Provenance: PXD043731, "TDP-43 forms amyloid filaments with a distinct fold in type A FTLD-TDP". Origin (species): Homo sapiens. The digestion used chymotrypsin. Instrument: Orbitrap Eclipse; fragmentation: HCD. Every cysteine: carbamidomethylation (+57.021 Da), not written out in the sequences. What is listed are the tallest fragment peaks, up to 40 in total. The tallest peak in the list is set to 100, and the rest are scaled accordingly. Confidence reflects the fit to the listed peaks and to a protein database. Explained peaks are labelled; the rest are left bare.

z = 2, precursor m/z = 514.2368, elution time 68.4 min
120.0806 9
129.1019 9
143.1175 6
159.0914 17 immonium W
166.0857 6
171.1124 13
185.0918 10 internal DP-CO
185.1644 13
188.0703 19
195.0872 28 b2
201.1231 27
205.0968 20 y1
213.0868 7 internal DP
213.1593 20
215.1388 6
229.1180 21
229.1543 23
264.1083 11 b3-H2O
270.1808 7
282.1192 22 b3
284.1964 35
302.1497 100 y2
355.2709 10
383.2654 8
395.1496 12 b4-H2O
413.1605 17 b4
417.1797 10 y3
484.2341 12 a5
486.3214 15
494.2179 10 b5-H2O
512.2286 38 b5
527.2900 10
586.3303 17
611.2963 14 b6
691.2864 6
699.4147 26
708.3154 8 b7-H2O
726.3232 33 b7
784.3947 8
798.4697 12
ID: GHSMVVDPW, confident
Molecular formula: C46H66N12O13S
Calculated monoisotopic mass: 1026.4593 Da
Matched intensity: 53%
Bond coverage: 7 of 8
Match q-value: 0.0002
Protein: Deaminated glutathione amidase (NIT1, Q86X76)
Location: 270-278
Precursor neutral mass: 1026.459 Da